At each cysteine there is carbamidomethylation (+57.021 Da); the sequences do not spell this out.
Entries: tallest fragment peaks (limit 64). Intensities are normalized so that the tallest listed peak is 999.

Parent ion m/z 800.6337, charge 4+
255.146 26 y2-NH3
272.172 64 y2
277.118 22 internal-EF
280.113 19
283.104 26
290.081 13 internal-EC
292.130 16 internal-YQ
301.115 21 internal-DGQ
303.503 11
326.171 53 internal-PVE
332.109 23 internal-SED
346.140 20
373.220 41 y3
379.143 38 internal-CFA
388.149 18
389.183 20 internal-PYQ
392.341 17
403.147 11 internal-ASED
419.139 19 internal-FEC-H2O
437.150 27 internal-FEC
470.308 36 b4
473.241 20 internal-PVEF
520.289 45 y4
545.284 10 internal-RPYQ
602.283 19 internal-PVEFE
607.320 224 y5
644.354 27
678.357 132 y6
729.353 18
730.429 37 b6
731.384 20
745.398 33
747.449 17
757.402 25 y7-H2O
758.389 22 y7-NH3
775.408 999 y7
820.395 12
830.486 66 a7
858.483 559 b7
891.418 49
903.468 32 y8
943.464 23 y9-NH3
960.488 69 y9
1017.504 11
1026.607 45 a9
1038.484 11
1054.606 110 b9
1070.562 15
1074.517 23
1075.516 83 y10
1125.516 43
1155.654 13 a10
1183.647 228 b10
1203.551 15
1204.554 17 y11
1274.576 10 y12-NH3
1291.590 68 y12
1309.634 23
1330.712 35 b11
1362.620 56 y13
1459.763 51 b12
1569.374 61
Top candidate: LTVRPYQPVEFECFAASEDGQPASFTPR 0.99
Modified residues: only the fixed ones
Matched intensity: 88%
Bonds covered: 19 of 27
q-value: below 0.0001
Neutral mass: 3198.506 Da

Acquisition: Sample: Schistosoma mansoni. Conditions of this sample: material: esophageal fragment; time: adult, 45 days after mouse infection. Proteins were subjected to digestion with trypsin.